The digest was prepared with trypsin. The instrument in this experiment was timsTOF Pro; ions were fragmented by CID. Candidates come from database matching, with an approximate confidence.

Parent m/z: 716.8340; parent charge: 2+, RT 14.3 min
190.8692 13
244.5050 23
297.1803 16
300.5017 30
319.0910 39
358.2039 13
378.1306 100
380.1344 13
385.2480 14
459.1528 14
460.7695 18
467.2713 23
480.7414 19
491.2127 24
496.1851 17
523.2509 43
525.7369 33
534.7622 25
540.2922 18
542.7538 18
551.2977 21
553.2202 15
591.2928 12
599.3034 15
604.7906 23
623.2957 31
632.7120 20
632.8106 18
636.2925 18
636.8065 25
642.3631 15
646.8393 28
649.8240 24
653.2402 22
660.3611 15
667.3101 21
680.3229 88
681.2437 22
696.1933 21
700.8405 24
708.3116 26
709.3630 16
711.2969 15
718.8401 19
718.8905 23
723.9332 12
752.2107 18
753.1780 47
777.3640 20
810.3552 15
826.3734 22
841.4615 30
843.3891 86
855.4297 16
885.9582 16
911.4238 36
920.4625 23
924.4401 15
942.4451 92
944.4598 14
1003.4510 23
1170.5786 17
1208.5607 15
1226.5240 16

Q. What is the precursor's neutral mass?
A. Mass (neutral) 1431.653 Da, computed as (m/z − 1.00728) × 2.

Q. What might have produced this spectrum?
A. DFDIVYGTPDYK
Certainty: 0.99

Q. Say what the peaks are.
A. b3 = 378.1306 | b4 = 491.2127 | y5 = 623.2957 | y6 = 680.3229 | p-NH3++ = 708.3116 | b7 = 810.3552 | y7-NH3 = 826.3734 | y7 = 843.3891 | b8 = 911.4238 | y8-H2O = 924.4401 | y8 = 942.4451 | y10 = 1170.5786

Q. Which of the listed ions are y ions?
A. y5, y6, y7, y8 and y10.

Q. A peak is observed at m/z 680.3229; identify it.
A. m/z 680.3229 is identified as y6, representing the last 6 residues (GTPDYK), charge 1+.